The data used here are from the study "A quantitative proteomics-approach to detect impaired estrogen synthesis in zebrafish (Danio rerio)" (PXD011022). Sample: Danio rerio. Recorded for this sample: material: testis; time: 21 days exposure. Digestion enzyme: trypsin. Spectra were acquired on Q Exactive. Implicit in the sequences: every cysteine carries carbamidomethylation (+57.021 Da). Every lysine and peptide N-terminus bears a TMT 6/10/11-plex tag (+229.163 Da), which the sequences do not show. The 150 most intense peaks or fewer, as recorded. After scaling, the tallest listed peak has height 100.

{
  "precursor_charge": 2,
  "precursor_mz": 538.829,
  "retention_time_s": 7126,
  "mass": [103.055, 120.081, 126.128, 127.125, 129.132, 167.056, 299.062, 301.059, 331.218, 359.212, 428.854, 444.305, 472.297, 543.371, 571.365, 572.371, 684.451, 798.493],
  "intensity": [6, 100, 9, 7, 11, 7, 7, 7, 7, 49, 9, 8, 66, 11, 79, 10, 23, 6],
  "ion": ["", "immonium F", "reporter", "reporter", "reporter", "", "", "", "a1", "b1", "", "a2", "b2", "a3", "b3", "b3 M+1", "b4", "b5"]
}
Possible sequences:
- EIVLNFL [good]
Molecular formula: C49[13C]4H86N9[15N]O13
Matched intensity: 92%
Bonds covered: 5 of 6
Protein's organism: Danio rerio
Observed mass: 1075.643 Da
Termini: one end was not made by the enzyme
Residues whose order the peaks leave open: F6-L7